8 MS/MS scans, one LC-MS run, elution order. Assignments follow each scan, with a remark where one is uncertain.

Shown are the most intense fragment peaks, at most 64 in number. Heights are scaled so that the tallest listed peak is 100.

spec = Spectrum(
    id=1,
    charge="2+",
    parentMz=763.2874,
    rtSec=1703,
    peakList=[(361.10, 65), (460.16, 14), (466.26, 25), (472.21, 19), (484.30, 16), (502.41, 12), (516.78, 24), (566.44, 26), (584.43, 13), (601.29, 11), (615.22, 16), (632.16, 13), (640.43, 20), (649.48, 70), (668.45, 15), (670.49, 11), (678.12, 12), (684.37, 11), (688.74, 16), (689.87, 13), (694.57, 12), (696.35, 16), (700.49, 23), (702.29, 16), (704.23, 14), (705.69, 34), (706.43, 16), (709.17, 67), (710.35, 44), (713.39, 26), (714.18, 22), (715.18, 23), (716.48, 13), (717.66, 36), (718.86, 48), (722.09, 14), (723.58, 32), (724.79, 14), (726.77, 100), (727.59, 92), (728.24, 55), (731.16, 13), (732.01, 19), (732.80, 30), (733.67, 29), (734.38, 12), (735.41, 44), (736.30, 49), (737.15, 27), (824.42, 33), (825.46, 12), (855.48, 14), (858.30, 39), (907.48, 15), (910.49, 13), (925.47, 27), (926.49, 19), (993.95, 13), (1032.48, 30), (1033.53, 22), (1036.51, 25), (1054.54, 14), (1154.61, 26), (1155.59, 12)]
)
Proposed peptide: DIY[+79.9663]ETDY[+79.9663]YRK (confidence 70%) / DIY[+79.9663]ETDYY[+79.9663]RK (confidence 30%)
Identified fragments (first sequence): 466.26 -> y3; 709.17 -> y4; 824.42 -> y5; 925.47 -> y6; 1054.54 -> y7; 649.48 -> y8 2+; 705.69 -> y9 2+; 472.21 -> b3; 601.29 -> b4; 702.29 -> b5; 825.46 -> y5 isotope; 926.49 -> y6 isotope

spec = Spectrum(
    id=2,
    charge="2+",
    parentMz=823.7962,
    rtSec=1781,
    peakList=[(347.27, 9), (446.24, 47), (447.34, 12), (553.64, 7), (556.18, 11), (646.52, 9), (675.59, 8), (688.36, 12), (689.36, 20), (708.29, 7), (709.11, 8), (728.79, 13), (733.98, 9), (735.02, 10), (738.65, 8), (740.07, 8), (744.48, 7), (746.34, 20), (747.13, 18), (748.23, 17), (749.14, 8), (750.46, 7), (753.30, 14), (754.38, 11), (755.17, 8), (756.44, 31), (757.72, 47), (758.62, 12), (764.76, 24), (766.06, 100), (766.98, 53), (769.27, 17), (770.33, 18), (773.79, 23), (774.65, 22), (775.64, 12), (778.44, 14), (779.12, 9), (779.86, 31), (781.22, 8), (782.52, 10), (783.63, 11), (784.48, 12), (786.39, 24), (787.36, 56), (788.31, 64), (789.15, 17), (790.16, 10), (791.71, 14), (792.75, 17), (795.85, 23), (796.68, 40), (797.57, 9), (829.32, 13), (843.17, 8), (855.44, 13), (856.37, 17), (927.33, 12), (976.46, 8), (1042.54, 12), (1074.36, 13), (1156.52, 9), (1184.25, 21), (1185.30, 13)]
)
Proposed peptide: QADEEM[+15.9949]T[+79.9663]GY[+79.9663]VATR (confidence 99%)
PTMs: oxidation on M6, phosphorylation on T7 and phosphorylation on Y9 | Precursor error: +2.8 ppm | Organism: Homo sapiens
Identified fragments: 347.27 -> y3; 446.24 -> y4; 689.36 -> y5; 746.34 -> y6; 927.33 -> y7; 1074.36 -> y8; 829.32 -> y7-H3PO4; 976.46 -> y8-H3PO4; 553.64 -> y9-H3PO4 2+; 556.18 -> b5-NH3; 1184.25 -> b9-NH3; 447.34 -> y4 isotope; 1185.30 -> b9-NH3 isotope

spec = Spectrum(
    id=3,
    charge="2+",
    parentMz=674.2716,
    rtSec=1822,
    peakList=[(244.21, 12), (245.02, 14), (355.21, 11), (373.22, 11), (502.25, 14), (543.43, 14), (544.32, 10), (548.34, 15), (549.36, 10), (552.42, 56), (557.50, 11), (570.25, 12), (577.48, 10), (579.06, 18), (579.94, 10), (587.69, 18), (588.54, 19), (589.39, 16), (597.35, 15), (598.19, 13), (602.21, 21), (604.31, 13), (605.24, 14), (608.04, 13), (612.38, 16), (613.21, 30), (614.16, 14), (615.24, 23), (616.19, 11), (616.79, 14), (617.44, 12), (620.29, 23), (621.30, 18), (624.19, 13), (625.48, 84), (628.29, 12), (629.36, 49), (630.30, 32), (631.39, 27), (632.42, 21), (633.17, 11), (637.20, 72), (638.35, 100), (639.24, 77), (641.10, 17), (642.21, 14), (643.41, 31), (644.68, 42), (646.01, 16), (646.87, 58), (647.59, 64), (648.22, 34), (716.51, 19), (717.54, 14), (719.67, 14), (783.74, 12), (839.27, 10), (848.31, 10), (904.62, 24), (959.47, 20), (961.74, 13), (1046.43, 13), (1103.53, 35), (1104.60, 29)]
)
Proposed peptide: DEGSY[+79.9663]TLEEPK (confidence 99%)
PTMs: phosphorylation on Y5 | Precursor error: +0.5 ppm | Organism: Homo sapiens
Identified fragments: 244.21 -> y2; 373.22 -> y3; 502.25 -> y4; 716.51 -> y6; 959.47 -> y7; 1046.43 -> y8; 1103.53 -> y9; 552.42 -> y9 2+; 616.79 -> y10 2+; 245.02 -> b2

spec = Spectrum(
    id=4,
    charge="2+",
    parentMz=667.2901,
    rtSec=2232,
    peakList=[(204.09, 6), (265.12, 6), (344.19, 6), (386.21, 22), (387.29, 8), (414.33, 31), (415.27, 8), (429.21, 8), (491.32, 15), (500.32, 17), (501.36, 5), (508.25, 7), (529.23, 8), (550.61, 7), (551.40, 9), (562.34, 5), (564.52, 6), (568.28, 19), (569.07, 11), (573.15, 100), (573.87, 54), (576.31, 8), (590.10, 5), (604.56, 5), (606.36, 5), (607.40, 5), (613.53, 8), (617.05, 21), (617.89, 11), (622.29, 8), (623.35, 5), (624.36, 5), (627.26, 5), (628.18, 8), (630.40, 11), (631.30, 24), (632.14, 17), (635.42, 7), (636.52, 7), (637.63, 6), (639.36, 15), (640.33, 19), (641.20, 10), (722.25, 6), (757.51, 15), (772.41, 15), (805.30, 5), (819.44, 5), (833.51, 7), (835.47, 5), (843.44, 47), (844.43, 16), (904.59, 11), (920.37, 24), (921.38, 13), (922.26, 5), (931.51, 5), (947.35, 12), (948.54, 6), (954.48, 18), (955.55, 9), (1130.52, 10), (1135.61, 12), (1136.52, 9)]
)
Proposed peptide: TPYEAY[+79.9663]DPIGK (confidence 99%)
PTMs: phosphorylation on Y6 | Precursor error: +1.3 ppm | Organism: Homo sapiens
Identified fragments: 204.09 -> y2; 414.33 -> y4; 772.41 -> y6; 843.44 -> y7; 1135.61 -> y9; 568.28 -> y9 2+; 617.05 -> y10 2+; 491.32 -> b4; 562.34 -> b5; 805.30 -> b6; 920.37 -> b7; 1130.52 -> b9; 954.48 -> y8-H2O; 344.19 -> b3-H2O; 415.27 -> y4 isotope; 844.43 -> y7 isotope; 921.38 -> b7 isotope; 955.55 -> y8-H2O isotope; 1136.52 -> y9 isotope

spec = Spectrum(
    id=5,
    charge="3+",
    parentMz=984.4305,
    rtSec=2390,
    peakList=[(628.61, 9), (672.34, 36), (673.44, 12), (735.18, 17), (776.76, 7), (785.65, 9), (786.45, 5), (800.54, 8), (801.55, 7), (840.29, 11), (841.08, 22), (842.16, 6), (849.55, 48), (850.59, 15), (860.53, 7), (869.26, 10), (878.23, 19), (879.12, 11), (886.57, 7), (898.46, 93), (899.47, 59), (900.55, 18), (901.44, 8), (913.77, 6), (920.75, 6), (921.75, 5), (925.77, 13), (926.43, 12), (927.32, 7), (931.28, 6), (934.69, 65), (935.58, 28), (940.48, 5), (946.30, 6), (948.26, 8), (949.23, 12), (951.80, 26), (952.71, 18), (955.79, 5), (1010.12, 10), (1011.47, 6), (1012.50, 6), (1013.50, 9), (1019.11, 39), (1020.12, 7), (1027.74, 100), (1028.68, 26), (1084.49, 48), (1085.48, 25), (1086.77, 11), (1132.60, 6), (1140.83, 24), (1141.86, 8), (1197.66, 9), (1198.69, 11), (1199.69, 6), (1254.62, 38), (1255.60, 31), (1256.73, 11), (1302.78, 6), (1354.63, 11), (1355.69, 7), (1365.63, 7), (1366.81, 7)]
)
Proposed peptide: GPPDHEEHLY[+79.9663]VNTQGLDAPEPEDSPK (confidence 90%)
PTMs: phosphorylation on Y10 | Precursor error: +1.3 ppm | Organism: Homo sapiens
Identified fragments: 672.34 -> y6; 898.46 -> y8; 1084.49 -> y10; 1197.66 -> y11; 1254.62 -> y12; 1012.50 -> b9; 785.65 -> b13 2+; 849.55 -> b14 2+; 878.23 -> b15 2+; 934.69 -> b16 2+; 1027.74 -> b18 2+; 1140.83 -> b20 2+; 1365.63 -> y13-NH3; 1354.63 -> b11 or b24 2+; 673.44 -> y6 isotope; 1085.48 -> y10 isotope

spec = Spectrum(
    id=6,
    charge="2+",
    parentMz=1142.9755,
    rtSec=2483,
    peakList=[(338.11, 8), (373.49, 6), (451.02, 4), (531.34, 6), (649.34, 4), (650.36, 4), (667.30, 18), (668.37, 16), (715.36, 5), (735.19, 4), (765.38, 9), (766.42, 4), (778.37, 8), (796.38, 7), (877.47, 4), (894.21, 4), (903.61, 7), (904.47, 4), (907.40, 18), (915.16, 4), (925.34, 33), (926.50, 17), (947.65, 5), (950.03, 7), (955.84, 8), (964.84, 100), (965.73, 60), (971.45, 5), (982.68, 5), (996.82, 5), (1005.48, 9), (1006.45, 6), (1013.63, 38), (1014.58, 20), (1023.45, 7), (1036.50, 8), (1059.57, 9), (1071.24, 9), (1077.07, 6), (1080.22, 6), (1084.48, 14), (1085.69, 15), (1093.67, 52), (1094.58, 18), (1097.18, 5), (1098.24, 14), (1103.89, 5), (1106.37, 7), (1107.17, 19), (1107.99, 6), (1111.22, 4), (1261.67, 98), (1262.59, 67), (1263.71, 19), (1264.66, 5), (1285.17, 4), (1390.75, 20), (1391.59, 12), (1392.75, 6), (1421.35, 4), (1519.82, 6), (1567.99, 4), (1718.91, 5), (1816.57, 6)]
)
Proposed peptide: EEPLS[+79.9663]EEEPC[+58.0055]TSTAIASPEK (confidence 90%)
Organism: Homo sapiens
Identified fragments: 531.34 -> y5; 715.36 -> y7; 903.61 -> y9; 1262.59 -> y12; 1816.57 -> y16; 1013.63 -> y18 2+; 765.38 -> b6; 894.21 -> b7; 1023.45 -> b8; 1718.91 -> y16-H3PO4; 964.84 -> y18-H3PO4 2+; 338.11 -> b3-H2O; 451.02 -> b4-H2O; 667.30 -> b6-H3PO4; 796.38 -> b7-H3PO4; 925.34 -> b8-H3PO4; 1005.48 -> b8-H2O; 1093.67 -> p-H3PO4 2+; 766.42 -> b6 isotope; 904.47 -> y9 isotope; 926.50 -> b8-H3PO4 isotope; 1006.45 -> b8-H2O isotope; 1263.71 -> y12 isotope

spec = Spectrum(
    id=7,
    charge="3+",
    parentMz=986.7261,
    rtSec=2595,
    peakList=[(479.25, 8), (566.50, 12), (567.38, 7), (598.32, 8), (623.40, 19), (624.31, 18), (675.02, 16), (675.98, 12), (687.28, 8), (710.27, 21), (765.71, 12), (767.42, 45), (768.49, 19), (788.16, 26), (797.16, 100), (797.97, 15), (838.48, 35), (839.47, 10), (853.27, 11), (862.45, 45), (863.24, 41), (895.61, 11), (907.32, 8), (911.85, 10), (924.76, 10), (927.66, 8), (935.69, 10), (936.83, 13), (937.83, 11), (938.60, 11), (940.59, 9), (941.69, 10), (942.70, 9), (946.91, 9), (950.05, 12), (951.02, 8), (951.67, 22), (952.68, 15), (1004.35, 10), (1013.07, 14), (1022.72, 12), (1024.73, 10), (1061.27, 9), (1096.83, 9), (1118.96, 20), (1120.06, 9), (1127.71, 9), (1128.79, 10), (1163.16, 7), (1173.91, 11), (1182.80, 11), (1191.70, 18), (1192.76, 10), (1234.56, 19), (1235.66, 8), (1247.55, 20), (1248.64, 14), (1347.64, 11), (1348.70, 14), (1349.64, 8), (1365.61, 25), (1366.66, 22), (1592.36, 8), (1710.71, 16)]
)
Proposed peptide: SSSSNLGADDGY[+79.9663]MPM[+15.9949]TPGAALAGSGSGSC[+58.0055]R (confidence 85%) / something unlisted (confidence 15%)
Organism: Homo sapiens
Identified fragments: 839.47 -> y9; 862.45 -> y18 2+; 1013.07 -> y20 2+; 1234.56 -> b12; 1365.61 -> b13; 1710.71 -> b16; 687.28 -> b8-NH3; 1347.64 -> b13-H2O; 895.61 -> b17-H2O 2+; 1235.66 -> b12 isotope; 1366.66 -> b13 isotope

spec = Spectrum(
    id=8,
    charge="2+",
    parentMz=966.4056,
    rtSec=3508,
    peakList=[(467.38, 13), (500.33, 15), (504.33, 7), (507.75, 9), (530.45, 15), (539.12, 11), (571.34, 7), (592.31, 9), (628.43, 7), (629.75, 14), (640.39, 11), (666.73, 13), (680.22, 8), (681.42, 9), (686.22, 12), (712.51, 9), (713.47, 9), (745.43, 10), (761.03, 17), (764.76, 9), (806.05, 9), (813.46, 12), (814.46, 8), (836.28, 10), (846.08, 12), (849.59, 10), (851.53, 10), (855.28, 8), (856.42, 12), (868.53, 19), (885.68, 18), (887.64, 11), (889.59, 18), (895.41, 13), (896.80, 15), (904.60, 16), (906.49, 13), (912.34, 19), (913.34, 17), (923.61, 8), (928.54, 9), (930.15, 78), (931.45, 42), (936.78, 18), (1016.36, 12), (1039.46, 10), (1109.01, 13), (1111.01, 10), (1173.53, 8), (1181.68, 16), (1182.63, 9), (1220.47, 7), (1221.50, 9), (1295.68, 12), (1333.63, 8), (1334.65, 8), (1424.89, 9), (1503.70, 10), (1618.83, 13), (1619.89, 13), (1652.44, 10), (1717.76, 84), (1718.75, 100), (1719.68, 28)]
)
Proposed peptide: GT[+79.9663]PTAENPEY[+79.9663]LGLDVPV (confidence 65%) / GTPT[+79.9663]AENPEY[+79.9663]LGLDVPV (confidence 20%)
Organism: Homo sapiens
Identified fragments (first sequence): 712.51 -> y7; 1181.68 -> y10; 1295.68 -> y11; 1424.89 -> y12; 1220.47 -> b10; 1333.63 -> b11; 1503.70 -> b13; 1618.83 -> b14; 1717.76 -> b15; 1182.63 -> y10 isotope; 1334.65 -> b11 isotope; 1718.75 -> b15 isotope

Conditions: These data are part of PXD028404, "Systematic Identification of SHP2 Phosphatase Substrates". Taxonomy: Homo sapiens. The study identifies direct substrates of the tyrosine phosphatase SHP2 (PTPN11) by combining three phosphoproteomic experiments in SHP2-knockout HEK293 cells re-expressing wild-type or substrate-trapping (C459S/D425A) SHP2 after EGF stimulation. The experiments are pull-down of the trapping mutant complex, global phosphotyrosine profiling, and an in vitro dephosphorylation assay of vanadate-released trapped substrates. DOK1 pull-downs were used for validation. The sample: strain: HEK293 SHP2 knockout; material: cells; genotype: SHP2 C459S/D425A substrate-trapping mutant; treatment: EGF; extract: global, PT66 phosphotyrosine antibody and PolyMAC enrichment. The peptides result from digestion with trypsin. Setup: LTQ Orbitrap Velos, CID. Fragment masses are of low resolution, good to about 0.5 m/z.